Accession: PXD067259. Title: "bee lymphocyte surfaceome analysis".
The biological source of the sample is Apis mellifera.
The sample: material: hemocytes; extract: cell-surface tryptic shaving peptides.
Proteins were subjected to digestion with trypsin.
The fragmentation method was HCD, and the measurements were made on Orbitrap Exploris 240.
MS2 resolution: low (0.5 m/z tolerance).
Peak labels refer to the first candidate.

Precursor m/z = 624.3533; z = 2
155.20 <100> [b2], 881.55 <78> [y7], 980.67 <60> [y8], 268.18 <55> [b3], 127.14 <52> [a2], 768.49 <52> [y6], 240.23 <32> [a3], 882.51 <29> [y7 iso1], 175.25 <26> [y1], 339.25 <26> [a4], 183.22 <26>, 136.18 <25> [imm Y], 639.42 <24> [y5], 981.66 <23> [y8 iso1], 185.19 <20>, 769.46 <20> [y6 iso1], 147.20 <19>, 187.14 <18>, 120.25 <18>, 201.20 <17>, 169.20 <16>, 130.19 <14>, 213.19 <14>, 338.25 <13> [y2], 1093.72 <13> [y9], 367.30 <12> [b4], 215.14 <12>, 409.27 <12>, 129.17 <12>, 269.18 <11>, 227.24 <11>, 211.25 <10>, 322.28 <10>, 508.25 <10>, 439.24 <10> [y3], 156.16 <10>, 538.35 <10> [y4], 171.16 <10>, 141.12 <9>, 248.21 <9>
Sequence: GPIVLETVTYR
Confidence: confident
Mods: none
Calculated monoisotopic mass: 1246.6921 Da
Intensity explained: 70%
Bonds covered: 9 of 10
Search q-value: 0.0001
From protein: Pyruvate dehydrogenase E1 component subunit alpha (551103, A0A7M7H5K1)
Residues: 283-293
Taxon: Apis mellifera
Residues the ladder does not order: G1-P2